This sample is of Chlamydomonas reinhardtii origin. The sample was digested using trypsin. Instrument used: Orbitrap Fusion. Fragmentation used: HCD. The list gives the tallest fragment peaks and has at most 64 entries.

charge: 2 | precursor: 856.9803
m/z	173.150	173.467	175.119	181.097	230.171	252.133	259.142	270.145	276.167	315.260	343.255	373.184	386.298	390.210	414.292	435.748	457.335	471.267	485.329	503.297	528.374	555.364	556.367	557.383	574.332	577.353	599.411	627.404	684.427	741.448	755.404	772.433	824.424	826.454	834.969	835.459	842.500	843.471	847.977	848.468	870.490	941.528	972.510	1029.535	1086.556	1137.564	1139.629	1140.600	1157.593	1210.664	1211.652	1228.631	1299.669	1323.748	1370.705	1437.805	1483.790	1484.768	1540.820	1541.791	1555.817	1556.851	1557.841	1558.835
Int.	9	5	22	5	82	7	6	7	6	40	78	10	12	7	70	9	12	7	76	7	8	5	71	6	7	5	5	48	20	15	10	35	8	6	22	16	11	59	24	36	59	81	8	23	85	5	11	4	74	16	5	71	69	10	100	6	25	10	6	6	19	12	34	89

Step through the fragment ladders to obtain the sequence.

The precursor ion at m/z 856.9803 carries charge 2+, so its neutral mass is 1711.946 Da.

y series, C-terminal end first, starting from the mass of water plus a proton (19.018):
y1 175.119: +156.101 = R
y2 276.167: +101.048 = T
y3 390.210: +114.043 = N
y4 503.297: +113.087 = L/I
y5 574.332: +71.035 = A
y7 772.433: +198.101 = a gap that fits P + T (order open)
y8 843.471: +71.038 = A
y9 972.510: +129.039 = E
y10 1029.535: +57.025 = G
y11 1086.556: +57.021 = G
y12 1157.593: +71.037 = A
y13 1228.631: +71.038 = A
y14 1299.669: +71.038 = A
y15 1370.705: +71.036 = A
Going from the last y ion to the whole peptide (MH+): 342.25 = L/I with the terminal +229.16

The b ions, taken from the N-terminus, build up from a proton (1.007):
b1 343.255: +342.248 = L/I with the terminal +229.16
b2 414.292: +71.037 = A
b3 485.329: +71.037 = A
b4 556.367: +71.038 = A
b5 627.404: +71.037 = A
b6 684.427: +57.023 = G
b7 741.448: +57.021 = G
b8 870.490: +129.042 = E
b9 941.528: +71.038 = A
b11 1139.629: +198.101 = a gap that fits P + T (order open)
b12 1210.664: +71.035 = A
b13 1323.748: +113.084 = L/I
b14 1437.805: +114.057 = N
Step from the final b ion to the whole peptide (MH+ - H2O): 257.14 = a gap that fits R + T (order open)

Combined: [TMT6plex]-LAAAAGGEA{198.101}ALNTR. These steps give only the mass of each gap. L = Leu or Ile.

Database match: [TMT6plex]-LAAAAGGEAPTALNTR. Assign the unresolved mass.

198.101 Da is PT, whose residues add up to 198.100.
Whole peptide: calculated 1711.942 Da, measured 1711.946.

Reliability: very strong, 99%
Fragment matches: 175.119 -> y1+ | 230.171 -> cleaved tag | 252.133 -> int. APT-H2O | 259.142 -> y2-NH3+ | 270.145 -> int. APT | 276.167 -> y2+ | 315.260 -> a1+ | 343.255 -> b1+ | 373.184 -> y3-NH3+ | 386.298 -> a2+ | 390.210 -> y3+ | 414.292 -> b2+ | 457.335 -> a3+ | 485.329 -> b3+ | 503.297 -> y4+ | 528.374 -> a4+ | 556.367 -> b4+ | 574.332 -> y5+ | 599.411 -> a5+ | 627.404 -> b5+ | 684.427 -> b6+ | 741.448 -> b7+ | 755.404 -> y7-NH3+ | 772.433 -> y7+ | 842.500 -> a8+ | 843.471 -> y8+ | 847.977 -> precursor-H2O++ | 848.468 -> precursor-NH3++ | 870.490 -> b8+ | 941.528 -> b9+ | 972.510 -> y9+ | 1029.535 -> y10+ | 1086.556 -> y11+ | 1139.629 -> b11+ | 1157.593 -> y12+ | 1210.664 -> b12+ | 1228.631 -> y13+ | 1299.669 -> y14+ | 1323.748 -> b13+ | 1370.705 -> y15+ | 1437.805 -> b14+